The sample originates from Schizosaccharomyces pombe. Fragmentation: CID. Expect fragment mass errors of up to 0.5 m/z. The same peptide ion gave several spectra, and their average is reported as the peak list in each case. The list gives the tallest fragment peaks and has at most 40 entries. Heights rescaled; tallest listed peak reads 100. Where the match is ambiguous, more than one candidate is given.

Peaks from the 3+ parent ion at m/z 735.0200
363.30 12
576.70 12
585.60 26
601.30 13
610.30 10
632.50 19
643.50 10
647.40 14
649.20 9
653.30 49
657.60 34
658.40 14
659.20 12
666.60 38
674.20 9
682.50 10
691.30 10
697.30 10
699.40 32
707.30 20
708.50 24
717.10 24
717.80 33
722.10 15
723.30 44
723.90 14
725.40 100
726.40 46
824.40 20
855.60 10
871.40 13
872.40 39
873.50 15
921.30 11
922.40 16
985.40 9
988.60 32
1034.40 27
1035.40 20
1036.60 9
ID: LDQHFTEYPSLFPNEHTK 0.90
Modifications: none | Elemental formula: C101H143N25O31 | Theoretical neutral mass: 2202.0382 Da | Matched intensity: 41%
Labelled peaks: 585.60 is y10(2+); 666.60 is b11(2+); 707.30 is y6-H2O; 725.40 is y6; 726.40 is y6 M+1; 855.60 is y14(2+); 871.40 is b7; 872.40 is y7; 873.50 is y7 M+1; 985.40 is y8; 1034.40 is b8; 1035.40 is b8 M+1